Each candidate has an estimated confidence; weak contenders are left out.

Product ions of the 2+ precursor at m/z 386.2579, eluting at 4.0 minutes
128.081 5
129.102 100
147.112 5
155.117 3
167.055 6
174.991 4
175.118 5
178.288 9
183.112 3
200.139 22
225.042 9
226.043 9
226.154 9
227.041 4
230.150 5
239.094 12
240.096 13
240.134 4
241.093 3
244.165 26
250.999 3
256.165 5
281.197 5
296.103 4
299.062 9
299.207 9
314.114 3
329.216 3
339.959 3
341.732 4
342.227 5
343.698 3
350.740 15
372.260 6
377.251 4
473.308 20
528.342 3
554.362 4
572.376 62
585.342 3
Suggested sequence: AKVTKPK [0.99]
PTMs: none; Formula: C35H66N10O9; Monoisotopic mass: 770.5014 Da; Mass error: -0.2 ppm; Order taken from the database: none
Interpreted peaks:
y1	147.112
y2	244.165
y3	372.260
y4	473.308
y5	572.376
y6^2	350.740
b2	200.139
b3	299.207
y1-H2O	129.102
y2-H2O	226.154
y5-H2O	554.362
y6-H2O^2	341.732
y6-NH3^2	342.227
b2-NH3	183.112
b3-H2O	281.197
b5-NH3^2	256.165
prec-H2O^2	377.251
internal TK	230.150
internal KVT	329.216

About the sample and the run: The sample material stems from Mus musculus. Sample details: material: chromatoid body from testis; genotype: Smg6 germ-cell conditional knockout (Ngn3-Cre); extract: DDX4 immunoprecipitation (chromatoid body isolation). Protease for the digest: trypsin. How were the spectra acquired? On LTQ Orbitrap Elite, using HCD.